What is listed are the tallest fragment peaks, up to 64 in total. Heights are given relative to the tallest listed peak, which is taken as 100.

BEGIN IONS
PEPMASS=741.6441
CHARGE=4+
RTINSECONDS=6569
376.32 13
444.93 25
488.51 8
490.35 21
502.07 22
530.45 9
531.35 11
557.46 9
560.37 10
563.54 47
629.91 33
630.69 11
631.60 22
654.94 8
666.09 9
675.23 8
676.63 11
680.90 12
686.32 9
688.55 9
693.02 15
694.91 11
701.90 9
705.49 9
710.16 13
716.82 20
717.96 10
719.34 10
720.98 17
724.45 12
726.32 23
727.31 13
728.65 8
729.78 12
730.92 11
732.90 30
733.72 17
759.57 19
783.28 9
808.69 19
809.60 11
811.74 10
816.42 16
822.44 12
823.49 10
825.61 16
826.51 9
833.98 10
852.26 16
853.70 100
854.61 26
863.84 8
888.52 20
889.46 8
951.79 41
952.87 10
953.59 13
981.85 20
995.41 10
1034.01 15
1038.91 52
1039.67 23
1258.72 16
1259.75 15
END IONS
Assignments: y1 at 376.32, y5^2 at 444.93, y6^2 at 488.51, y2 at 490.35, a3 at 531.35, y9^2 at 629.91, b10^2 at 631.60, y14^3 at 654.94, b5 at 759.57, y10^2 at 808.69, b6 at 816.42, y11^2 at 852.26, b12^2 at 853.70, y5 at 888.52, y5 13C at 889.46, b14^2 at 951.79, y14^2 at 981.85, b15^2 at 995.41, b16^2 at 1038.91, y9 at 1258.72, y9 13C at 1259.75
Proposed peptide: (+229.16)-SNQSLGWGDSSK(+229.16)PVSSPDWNK(+229.16)
Assignment confidence: 0.99
Other candidates: none
PTMs: a TMT 6/10/11-plex tag on the N-terminus, a TMT 6/10/11-plex tag on K12 and a TMT 6/10/11-plex tag on K21 | Chemical formula: C122[13C]12H206N31[15N]3O41 | Theoretical neutral mass: 2962.5393 Da | Error: +2.7 ppm | Bond coverage: 11 of 20 | Measured neutral mass: 2962.547 Da | Residues the ladder does not order: S1-L5, G8-S10, P13-V14, P17-W19

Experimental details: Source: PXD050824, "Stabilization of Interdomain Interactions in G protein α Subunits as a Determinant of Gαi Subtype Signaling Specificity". Taxon: Homo sapiens. Proteins were cut into peptides with trypsin. The instrument was Orbitrap Fusion, and the fragmentation method was CID. Fragment tolerance: 0.5 m/z.